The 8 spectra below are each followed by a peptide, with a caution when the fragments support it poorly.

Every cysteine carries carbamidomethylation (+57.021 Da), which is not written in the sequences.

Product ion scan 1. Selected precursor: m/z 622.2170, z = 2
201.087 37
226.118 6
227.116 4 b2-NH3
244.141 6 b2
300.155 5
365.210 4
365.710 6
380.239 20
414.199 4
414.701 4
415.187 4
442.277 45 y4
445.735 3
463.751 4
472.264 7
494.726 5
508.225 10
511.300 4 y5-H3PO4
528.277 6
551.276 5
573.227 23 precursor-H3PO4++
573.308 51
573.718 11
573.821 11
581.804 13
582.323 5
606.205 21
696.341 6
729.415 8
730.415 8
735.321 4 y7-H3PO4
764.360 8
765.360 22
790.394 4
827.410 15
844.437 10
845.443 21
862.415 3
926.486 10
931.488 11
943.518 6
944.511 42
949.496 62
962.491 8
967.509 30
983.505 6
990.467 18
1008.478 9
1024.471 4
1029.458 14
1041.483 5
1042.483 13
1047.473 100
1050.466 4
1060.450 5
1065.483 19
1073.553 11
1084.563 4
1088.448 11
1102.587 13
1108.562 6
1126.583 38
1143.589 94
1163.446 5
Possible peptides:
#1 SRS[+79.9663]GS[+79.9663]S[+79.9663]PGLR 65%
#2 S[+79.9663]RSGS[+79.9663]S[+79.9663]PGLR 15%

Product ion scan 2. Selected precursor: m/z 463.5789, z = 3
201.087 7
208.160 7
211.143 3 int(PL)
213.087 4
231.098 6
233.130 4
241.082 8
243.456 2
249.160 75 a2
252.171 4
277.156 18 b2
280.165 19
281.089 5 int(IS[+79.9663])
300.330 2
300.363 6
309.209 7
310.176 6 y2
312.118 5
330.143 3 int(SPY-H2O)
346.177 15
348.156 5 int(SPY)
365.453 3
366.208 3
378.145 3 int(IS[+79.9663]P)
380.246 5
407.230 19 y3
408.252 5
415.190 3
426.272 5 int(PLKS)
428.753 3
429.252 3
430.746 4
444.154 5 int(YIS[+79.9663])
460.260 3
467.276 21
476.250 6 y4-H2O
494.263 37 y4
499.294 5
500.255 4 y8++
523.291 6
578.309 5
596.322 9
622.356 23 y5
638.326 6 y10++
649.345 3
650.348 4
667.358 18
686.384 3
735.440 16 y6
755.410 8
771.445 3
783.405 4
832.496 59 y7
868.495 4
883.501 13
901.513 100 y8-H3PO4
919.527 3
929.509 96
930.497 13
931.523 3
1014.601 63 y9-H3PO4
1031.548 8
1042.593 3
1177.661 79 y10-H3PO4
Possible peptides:
#1 IYIS[+79.9663]PLKSPYK 99%
Molecular formula: C64H102N13O19P
Precursor mass error: -0.3 ppm
Protein: Retinoblastoma-associated protein (RB1, P06400)
Termini: one end was not made by the enzyme
Order taken from the database: Y10-K11

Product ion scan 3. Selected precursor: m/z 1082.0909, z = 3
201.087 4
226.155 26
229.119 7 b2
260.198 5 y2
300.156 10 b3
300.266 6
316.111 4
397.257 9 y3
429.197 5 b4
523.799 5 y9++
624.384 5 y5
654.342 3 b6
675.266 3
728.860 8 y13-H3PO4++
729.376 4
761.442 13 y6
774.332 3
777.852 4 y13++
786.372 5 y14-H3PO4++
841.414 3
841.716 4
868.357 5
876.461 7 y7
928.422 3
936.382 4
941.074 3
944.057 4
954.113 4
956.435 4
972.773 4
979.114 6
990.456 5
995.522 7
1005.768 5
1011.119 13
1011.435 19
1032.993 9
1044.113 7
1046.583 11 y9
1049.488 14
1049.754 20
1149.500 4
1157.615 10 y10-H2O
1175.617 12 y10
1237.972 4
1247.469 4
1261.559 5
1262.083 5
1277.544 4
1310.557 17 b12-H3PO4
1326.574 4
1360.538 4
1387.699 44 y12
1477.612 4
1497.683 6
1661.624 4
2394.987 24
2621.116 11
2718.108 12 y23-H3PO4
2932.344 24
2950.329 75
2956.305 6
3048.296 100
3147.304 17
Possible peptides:
#1 LDAEPKPCS[+79.9663]DTNS[+79.9663]DS[+79.9663]PDEGLDHNIHIK 45%
#2 LDAEPKPCS[+79.9663]DT[+79.9663]NSDS[+79.9663]PDEGLDHNIHIK 30%
#3 LDAEPKPCSDT[+79.9663]NS[+79.9663]DS[+79.9663]PDEGLDHNIHIK 20%
Protein: Zinc finger protein Rlf (RLF, Q13129)

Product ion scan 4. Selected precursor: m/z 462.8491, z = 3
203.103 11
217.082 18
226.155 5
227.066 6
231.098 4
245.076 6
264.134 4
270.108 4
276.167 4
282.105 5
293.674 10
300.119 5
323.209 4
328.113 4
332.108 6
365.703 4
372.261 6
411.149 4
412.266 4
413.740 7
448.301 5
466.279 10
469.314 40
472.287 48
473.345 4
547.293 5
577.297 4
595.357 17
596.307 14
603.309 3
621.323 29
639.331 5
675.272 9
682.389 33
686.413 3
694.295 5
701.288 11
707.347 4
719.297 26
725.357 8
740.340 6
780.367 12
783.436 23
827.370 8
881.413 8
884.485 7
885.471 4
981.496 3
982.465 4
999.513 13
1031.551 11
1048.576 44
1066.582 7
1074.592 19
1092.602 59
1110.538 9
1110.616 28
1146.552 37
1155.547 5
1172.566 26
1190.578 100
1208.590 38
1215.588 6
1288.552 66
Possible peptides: no confident match

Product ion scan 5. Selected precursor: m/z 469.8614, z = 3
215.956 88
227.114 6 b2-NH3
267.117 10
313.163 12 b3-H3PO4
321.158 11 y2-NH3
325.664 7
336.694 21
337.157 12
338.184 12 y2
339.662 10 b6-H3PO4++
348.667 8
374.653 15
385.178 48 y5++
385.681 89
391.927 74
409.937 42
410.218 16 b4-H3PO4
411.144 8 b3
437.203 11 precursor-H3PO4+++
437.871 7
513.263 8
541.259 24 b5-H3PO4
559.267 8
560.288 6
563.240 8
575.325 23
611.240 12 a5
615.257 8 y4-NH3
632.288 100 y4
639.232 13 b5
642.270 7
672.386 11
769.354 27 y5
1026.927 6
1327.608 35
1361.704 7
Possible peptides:
#1 SRS[+79.9663]PMHYMYR 95%
Molecular formula: C57H87N18O18PS2
Precursor mass error: -0.1 ppm
Protein: Zinc finger protein 638 (ZNF638, Q14966)
Order taken from the database: S1-S3, P4-M5, Y7-M8, Y9-R10

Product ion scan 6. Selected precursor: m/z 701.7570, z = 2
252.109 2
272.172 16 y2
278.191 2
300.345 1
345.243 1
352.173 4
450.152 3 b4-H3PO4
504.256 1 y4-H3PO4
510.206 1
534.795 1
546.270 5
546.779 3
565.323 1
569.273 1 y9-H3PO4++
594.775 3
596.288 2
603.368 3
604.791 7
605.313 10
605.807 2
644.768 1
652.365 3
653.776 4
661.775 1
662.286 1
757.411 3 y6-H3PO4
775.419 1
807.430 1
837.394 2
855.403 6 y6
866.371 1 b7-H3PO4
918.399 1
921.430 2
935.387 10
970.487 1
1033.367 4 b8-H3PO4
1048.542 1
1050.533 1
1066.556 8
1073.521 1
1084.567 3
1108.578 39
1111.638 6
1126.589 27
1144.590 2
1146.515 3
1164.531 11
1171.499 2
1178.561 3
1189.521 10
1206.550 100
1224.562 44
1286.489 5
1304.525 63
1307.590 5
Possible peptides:
#1 S[+79.9663]RGS[+79.9663]PRYS[+79.9663]PR 90%
Molecular formula: C48H82N19O24P3
Precursor mass error: +0.1 ppm
Protein: Serine/arginine-rich splicing factor 1 (SRSF1, Q07955)
Order taken from the database: S1-S4, P5-S8, P9-R10

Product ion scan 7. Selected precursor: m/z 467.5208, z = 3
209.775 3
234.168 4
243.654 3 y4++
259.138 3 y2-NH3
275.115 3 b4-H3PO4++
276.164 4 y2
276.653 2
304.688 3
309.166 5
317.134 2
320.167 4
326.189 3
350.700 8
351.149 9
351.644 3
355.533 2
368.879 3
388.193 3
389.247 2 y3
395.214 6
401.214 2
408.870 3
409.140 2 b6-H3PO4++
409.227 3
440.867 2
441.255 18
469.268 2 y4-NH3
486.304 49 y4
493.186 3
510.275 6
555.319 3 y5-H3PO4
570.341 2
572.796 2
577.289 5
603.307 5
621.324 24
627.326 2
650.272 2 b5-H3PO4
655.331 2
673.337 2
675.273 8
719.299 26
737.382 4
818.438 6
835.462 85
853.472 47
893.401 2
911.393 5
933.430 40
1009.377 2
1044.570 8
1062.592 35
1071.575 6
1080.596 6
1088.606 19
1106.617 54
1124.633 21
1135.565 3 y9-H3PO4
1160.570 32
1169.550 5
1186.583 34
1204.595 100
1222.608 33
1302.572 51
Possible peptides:
#1 S[+79.9663]RS[+79.9663]RTS[+79.9663]PITR 45%
#2 S[+79.9663]RSRT[+79.9663]S[+79.9663]PITR 25%
#3 SRS[+79.9663]RT[+79.9663]S[+79.9663]PITR 15%

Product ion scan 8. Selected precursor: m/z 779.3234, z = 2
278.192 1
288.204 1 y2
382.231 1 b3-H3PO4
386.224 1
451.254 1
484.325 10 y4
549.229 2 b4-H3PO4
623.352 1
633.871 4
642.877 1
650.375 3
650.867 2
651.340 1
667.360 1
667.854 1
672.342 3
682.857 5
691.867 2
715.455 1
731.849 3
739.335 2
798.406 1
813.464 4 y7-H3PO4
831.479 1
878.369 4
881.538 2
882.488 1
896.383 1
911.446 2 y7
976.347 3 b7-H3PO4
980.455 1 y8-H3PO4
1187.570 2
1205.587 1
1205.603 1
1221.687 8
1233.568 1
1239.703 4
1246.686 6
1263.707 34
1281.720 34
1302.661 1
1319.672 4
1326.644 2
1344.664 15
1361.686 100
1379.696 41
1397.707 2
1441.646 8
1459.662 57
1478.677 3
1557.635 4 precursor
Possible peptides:
#1 RS[+79.9663]RS[+79.9663]PYS[+79.9663]PVLR 85%
Molecular formula: C57H99N20O25P3
Precursor mass error: +1.2 ppm
Protein: Cyclin-dependent kinase 13 (CDK13, Q14004)
Order taken from the database: R1-S4, P5-S7, P8-V9, L10-R11

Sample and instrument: Sample origin: Homo sapiens. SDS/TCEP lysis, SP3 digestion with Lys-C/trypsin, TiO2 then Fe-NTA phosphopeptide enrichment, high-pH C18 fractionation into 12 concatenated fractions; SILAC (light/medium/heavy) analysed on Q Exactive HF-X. Protease: trypsin. Instrument | Q Exactive HF-X. Fragments with a clear isotope pattern were recalculated as singly charged ions.